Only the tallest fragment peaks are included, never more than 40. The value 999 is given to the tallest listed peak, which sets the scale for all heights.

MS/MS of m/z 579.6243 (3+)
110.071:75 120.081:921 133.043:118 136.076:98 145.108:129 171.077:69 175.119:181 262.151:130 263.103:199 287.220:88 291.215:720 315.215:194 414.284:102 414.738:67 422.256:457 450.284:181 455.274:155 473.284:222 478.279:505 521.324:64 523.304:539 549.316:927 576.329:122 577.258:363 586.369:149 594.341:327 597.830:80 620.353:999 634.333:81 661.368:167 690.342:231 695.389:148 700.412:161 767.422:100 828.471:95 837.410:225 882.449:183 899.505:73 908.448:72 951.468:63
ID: [iTRAQ4plex]-GLYAAFDC[Carbamidomethyl]TATMK[iTRAQ4plex] (0.99)
Elemental formula: C71[13C]6H121N17[15N]2O22S2; Calculated mass: 1735.8517 Da; Backbone bonds with an ion: 11 of 12; Neutral mass: 1735.851 Da
Annotated peaks:
b5 620.35
b4 549.32
immonium F 120.08
y1 291.22
y3 523.30
b3 478.28
y2 422.26
y4 594.34
y6-H2O 837.41
int(FD) 263.10
b2 315.22
b7 882.45
a3 450.28
y5 695.39
whole tag 145.11
y4-H2O 576.33
immonium C(cam) 133.04
b6 767.42
immonium Y 136.08
a2 287.22
a4 521.32

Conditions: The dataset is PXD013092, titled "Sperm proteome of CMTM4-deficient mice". Species of origin: Mus musculus. Conditions of this sample: material: sperm; itraq mix: Cmtm4 knockout and wild type. Proteins were proteolysed with trypsin. The data come from Q Exactive.